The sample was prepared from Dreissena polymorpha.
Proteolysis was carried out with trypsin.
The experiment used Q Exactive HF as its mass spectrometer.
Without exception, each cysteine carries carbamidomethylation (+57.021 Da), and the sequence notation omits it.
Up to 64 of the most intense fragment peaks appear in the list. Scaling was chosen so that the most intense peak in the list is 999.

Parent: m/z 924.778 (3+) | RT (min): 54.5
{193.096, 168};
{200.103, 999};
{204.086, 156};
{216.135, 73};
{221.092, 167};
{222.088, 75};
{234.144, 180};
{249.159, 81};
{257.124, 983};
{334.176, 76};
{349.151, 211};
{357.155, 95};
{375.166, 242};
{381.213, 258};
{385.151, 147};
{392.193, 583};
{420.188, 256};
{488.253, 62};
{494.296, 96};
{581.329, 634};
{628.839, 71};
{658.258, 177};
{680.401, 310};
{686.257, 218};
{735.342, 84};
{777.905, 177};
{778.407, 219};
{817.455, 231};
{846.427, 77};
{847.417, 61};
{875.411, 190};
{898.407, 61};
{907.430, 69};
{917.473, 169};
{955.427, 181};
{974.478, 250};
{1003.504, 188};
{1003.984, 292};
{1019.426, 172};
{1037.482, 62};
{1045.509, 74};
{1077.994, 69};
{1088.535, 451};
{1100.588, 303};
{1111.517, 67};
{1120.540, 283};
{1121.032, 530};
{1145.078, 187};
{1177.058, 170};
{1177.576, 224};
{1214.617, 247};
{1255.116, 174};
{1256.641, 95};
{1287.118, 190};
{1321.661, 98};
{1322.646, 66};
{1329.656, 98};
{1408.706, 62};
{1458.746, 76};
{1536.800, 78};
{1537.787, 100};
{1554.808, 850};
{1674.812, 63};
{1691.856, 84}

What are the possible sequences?
AQGYISM(ox)GDAAHPKDNPWHVSLFSK (0.99)

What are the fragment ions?
- internal GY-28, 193.096
- b2, 200.103
- y2-18, 216.135
- internal GY, 221.092
- y2, 234.144
- b3, 257.124
- internal GYI, 334.176
- internal QGY, 349.151
- y3, 381.213
- a4, 392.193
- b4, 420.188
- y4, 494.296
- y5, 581.329
- y6, 680.401
- y13^2+, 777.905
- y13^2+ isotope, 778.407
- y7, 817.455
- y14^2+, 846.427
- y16^2+, 917.473
- y18^2+, 1003.504
- y20-64^2+, 1088.535
- y9, 1100.588
- y20-18^2+, 1111.517
- y20^2+, 1120.540
- y20^2+ isotope, 1121.032
- y23-64^2+, 1255.116
- y23^2+, 1287.118
- y11, 1329.656
- y13-18, 1536.800
- y13-17, 1537.787
- y13, 1554.808
- y14, 1691.856